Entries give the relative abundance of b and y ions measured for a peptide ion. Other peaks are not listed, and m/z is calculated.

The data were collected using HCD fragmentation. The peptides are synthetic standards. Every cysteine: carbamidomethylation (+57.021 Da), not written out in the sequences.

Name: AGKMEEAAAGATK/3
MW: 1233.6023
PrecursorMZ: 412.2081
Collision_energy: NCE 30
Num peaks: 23
129.066 13 b2
147.113 30 y1
224.132 4 y5^2+
248.160 48 y2
257.161 8 b3
259.650 2 y6^2+
319.198 17 y3
323.647 8 b6^2+
359.165 8 b7^2+
376.219 87 y4
388.201 10 b4
394.684 3 b8^2+
447.256 100 y5
517.244 24 b5
518.293 63 y6
553.779 3 y11^2+
582.290 7 y12^2+
589.330 22 y7
646.286 47 b6
717.324 35 b7
788.361 9 b8
847.416 6 y9
978.456 6 y10

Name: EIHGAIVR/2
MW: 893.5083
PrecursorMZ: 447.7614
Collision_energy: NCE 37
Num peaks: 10
175.119 23 y1
258.169 1 y5^2+
274.187 4 y2
326.698 47 y6^2+
380.193 5 b3
387.271 5 y3
458.309 13 y4
508.251 1 b5
515.330 100 y5
652.389 24 y6

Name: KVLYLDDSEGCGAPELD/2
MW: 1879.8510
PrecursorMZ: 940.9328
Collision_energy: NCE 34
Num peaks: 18
134.045 9 y1
228.171 2 b2
247.129 29 y2
341.255 13 b3
376.171 6 y3
473.224 100 y4
504.318 11 b4
544.261 4 y5
617.402 14 b5
669.306 1 b12^2+
732.429 10 b6
847.456 10 b7
934.488 5 b8
1063.531 7 b9
1120.552 5 b10
1280.583 3 b11
1337.604 3 b12
1408.641 13 b13

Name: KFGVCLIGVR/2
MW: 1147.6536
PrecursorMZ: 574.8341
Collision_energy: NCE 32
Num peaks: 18
175.119 12 y1
274.187 1 y2
276.171 11 b2
331.209 11 y3
333.192 2 b3
359.207 1 y6^2+
432.261 4 b4
444.293 9 y4
510.787 3 y9^2+
557.377 10 y5
705.375 2 b6
717.408 41 y6
816.476 10 y7
818.459 3 b7
873.497 100 y8
875.481 1 b8
974.549 2 b9
1020.566 80 y9

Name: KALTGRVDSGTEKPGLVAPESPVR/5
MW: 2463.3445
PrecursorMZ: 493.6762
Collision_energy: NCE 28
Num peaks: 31
175.119 14 y1
186.124 20 y3^2+
200.139 4 b2
229.640 10 y4^2+
274.187 8 y2
313.223 2 b3
342.687 100 y6^2+
371.240 57 y3
378.206 4 y7^2+
421.248 6 b8^2+
458.272 74 y4
493.275 49 b10^2+
499.939 7 b15^3+
537.634 76 b16^3+
541.962 2 y16^3+
543.799 3 b11^2+
561.319 55 y11^2+
570.656 70 b17^3+
587.315 39 y5
594.335 85 b18^3+
608.320 17 b12^2+
626.686 4 b19^3+
669.701 17 b20^3+
672.367 19 b13^2+
684.367 57 y6
755.405 6 y7
805.947 3 b16^2+
841.489 8 b8
855.481 4 b17^2+
890.999 5 b18^2+
1215.633 3 b12

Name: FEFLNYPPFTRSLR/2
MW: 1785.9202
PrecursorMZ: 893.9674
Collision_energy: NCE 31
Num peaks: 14
175.119 81 y1
277.118 93 b2
424.187 66 b3
487.283 37 y8^2+
568.814 20 y9^2+
625.836 22 y10^2+
651.314 20 b5
755.912 100 y12^2+
814.377 36 b6
973.558 51 y8
1136.621 17 y9
1250.664 19 y10
1256.599 15 b10
1612.816 24 b13

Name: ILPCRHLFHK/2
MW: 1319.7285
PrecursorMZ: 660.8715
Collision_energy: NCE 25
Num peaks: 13
147.113 3 y1
227.175 10 b2
284.172 9 y2
431.240 4 y3
544.324 2 y4
547.787 100 y8^2+
587.819 21 b9^2+
604.329 8 y9^2+
777.419 3 b6
890.503 9 b7
1037.571 14 b8
1094.568 24 y8
1174.630 3 b9

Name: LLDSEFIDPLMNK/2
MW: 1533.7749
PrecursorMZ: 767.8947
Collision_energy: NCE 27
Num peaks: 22
147.113 8 y1
227.175 40 b2
261.156 25 y2
342.202 32 b3
392.196 15 y3
429.234 10 b4
505.280 2 y4
558.277 16 b5
602.333 100 y5
705.345 21 b6
711.353 2 y12^2+
717.360 64 y6
818.429 8 b7
830.444 56 y7
933.456 9 b8
977.512 83 y8
1106.555 23 y9
1143.593 5 b10
1193.587 35 y10
1274.634 2 b11
1308.614 81 y11
1421.698 4 y12